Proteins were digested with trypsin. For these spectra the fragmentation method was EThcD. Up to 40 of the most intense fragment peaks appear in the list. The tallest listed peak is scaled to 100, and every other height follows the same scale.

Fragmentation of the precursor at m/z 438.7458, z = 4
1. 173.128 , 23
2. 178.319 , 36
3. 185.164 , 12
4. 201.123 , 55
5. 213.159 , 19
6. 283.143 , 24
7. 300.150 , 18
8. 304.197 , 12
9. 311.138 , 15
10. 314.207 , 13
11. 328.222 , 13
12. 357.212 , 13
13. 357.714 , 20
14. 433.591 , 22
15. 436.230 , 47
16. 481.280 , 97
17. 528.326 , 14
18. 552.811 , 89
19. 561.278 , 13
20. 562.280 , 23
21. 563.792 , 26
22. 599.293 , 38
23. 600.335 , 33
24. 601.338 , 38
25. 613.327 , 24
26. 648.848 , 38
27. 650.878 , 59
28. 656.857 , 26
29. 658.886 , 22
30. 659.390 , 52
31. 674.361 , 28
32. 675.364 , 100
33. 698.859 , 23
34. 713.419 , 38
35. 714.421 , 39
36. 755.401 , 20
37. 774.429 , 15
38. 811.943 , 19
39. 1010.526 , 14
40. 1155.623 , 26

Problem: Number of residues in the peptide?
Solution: It has 15 residues.

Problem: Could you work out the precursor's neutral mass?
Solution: (m/z − 1.00728) × 4 = 1750.954 Da.

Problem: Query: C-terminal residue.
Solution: Residue: lysine (K).

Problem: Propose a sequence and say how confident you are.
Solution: FYPLVHNTHVNGILK
Reliability: 99%
Close rivals: none

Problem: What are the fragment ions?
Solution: y13(3+) 481.28, b7(2+) 436.23, c9(2+) 563.79, a2 283.14, c10(2+) 613.33, c12(2+) 698.86, c13(2+) 755.40, c14(2+) 811.94, b2 311.14, c6 774.43, z5 528.33

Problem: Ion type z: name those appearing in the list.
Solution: z5.